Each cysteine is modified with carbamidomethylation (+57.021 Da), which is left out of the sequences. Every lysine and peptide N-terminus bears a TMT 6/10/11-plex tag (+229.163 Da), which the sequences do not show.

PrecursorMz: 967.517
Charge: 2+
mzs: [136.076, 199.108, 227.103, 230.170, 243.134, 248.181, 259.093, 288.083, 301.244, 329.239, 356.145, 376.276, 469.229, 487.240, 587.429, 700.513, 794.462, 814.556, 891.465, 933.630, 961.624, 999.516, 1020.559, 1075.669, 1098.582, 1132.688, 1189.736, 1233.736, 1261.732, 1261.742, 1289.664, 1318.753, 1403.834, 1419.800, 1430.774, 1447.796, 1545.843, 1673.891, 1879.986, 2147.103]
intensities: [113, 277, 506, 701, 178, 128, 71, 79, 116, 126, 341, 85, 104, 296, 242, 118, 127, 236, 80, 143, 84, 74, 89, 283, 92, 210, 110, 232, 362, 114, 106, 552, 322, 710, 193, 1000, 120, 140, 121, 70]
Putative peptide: KLNFNGEGEPEEL
Confidence in the match: 0.99
Chemical formula: C80[13C]8H138N18[15N]2O28
Intensity explained: 77%
Bond coverage: 10 of 12
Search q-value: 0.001
Peptide ends: one end was not made by the enzyme
Order taken from the database: P10-E11, E12-L13
Peaks accounted for:
1447.80: b9
1419.80: a9
230.17: intact tag
1318.75: b8
227.10: internal EP
1261.73: b7
356.15: internal EPE
487.24: y4
1075.67: b5
199.11: internal EP-CO
587.43: b1
814.56: b3
1233.74: a7
1132.69: b6
1430.77: b9-NH3
243.13: y2-H2O
933.63: a4
1673.89: b11
700.51: b2
469.23: y4-H2O
961.62: b4
259.09: internal EE

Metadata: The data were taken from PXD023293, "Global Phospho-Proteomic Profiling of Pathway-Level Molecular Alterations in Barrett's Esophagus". Material from Homo sapiens was analysed. The sample: material: esophageal biopsy; multiplexed: Barrett's esophagus, paired adjacent normal and non-Barrett's control biopsies. Proteolysis was carried out with trypsin. Acquired on Q Exactive HF-X. The peak lists were processed by MaxQuant, which moves fragments of known charge to their 1+ m/z.